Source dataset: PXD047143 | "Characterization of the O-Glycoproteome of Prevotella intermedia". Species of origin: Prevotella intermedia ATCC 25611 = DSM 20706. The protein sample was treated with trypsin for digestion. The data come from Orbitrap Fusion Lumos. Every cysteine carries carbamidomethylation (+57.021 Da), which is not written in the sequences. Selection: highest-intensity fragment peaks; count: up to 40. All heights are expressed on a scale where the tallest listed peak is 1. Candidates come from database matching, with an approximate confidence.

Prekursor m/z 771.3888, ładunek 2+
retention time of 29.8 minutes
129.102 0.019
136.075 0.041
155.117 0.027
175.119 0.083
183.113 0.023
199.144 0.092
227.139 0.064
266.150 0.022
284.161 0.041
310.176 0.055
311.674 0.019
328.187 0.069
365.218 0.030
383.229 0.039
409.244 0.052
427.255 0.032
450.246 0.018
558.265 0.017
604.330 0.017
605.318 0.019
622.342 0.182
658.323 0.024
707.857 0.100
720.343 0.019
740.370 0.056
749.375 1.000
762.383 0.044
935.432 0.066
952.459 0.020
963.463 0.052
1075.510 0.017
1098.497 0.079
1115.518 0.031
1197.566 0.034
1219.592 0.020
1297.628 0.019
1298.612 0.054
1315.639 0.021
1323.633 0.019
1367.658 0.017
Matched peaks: 136.075 is Imm-Y; 175.119 is y1; 199.144 is a2; 227.139 is b2; 310.176 is b3-H2O; 328.187 is b3; 409.244 is b4-H2O; 427.255 is b4; 558.265 is y9++; 604.330 is y5-H2O; 605.318 is y5-NH3; 622.342 is y5; 658.323 is y11++; 707.857 is y12++; 720.343 is y6-NH3; 762.383 is parent-H2O++; 935.432 is y8-NH3; 952.459 is y8; 1098.497 is y9-NH3; 1115.518 is y9; 1197.566 is y10-NH3; 1297.628 is y11-H2O; 1298.612 is y11-NH3; 1315.639 is y11; 1367.658 is b12
Sequences that fit:
1. [Delta:H(2)C(2)]-TVTVYSQDGSFRR (probable, 85%)
Mods: an acetaldehyde adduct on the N-terminus
Backbone bonds with an ion: 7 of 12
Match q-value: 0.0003
Residues the ladder does not order: S6-D8, G9-R12